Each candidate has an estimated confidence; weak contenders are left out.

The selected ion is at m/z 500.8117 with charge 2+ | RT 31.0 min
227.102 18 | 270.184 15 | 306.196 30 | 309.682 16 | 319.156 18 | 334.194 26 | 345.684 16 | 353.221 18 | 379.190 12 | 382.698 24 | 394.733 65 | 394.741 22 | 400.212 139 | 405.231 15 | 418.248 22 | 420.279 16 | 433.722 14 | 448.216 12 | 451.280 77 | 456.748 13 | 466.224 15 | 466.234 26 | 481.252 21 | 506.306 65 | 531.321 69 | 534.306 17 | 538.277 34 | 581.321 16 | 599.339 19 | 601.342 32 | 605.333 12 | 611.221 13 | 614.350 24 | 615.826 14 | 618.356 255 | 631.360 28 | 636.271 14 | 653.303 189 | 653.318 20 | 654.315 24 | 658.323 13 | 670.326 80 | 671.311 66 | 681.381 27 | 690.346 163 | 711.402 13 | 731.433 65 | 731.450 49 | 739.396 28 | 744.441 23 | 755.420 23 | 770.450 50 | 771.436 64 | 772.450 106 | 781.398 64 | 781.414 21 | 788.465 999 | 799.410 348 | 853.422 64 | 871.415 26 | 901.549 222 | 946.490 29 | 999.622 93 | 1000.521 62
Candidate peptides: {"VIGLSLKDR": "possible, 50%", "VIGISLKDR": "possible, 50%"}
I/L variants: identical fragment masses.
Measured neutral mass: 999.609 Da
Peaks accounted for (top candidate): 270.184: b3, 309.682: y5++, 394.733: y7++, 418.248: y3, 451.280: y8++, 531.321: y4, 601.342: y5-NH3, 618.356: y5, 731.433: y6, 770.450: y7-H2O, 771.436: y7-NH3, 788.465: y7, 901.549: y8

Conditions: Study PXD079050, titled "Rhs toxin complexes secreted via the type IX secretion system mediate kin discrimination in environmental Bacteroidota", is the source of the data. Organism(s): Chryseobacterium nematophagum. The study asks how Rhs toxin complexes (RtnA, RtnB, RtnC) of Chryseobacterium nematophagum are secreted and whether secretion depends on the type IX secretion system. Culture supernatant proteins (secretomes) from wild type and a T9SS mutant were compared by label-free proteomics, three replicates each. The sample: material: culture supernatant (secreted proteins); time: overnight culture; extract: TCA precipitation. The peptides come from proteins digested with trypsin. Analysis was carried out on timsTOF HT.